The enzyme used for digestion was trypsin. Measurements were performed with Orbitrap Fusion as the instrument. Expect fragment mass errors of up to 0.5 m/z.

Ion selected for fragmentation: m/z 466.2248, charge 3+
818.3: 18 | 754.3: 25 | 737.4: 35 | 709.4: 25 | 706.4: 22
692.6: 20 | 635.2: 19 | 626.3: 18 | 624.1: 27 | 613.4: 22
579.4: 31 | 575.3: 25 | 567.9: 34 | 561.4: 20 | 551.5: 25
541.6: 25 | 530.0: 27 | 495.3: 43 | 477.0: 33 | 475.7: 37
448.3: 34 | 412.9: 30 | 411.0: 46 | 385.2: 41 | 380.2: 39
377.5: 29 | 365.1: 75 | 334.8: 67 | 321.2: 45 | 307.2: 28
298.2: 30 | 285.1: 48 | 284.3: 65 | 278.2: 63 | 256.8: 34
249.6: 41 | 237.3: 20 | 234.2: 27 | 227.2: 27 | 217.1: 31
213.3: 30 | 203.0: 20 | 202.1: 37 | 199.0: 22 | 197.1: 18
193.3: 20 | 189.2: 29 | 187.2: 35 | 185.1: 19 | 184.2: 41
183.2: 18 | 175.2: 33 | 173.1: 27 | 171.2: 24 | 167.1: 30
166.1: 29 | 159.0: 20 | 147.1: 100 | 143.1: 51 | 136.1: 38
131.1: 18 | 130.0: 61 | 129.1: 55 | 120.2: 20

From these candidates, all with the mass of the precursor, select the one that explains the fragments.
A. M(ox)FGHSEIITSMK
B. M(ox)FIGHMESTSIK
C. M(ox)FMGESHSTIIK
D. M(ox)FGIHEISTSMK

Choose A, M(ox)FGHSEIITSMK. Matched b and y ions stand at 10 for A, 6 for B, 7 for C and 6 for D.

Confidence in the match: probable
Alternative assignments: MFGH(ox)SEIITSMK - unlikely
Assigned peaks for the first candidate:
147.1,y1
278.2,y2
365.1,y3
183.2,y3++
579.4,y5
818.3,b7
626.3,b11++
129.1,y1-H2O
551.5,b10-H2O++ or y10++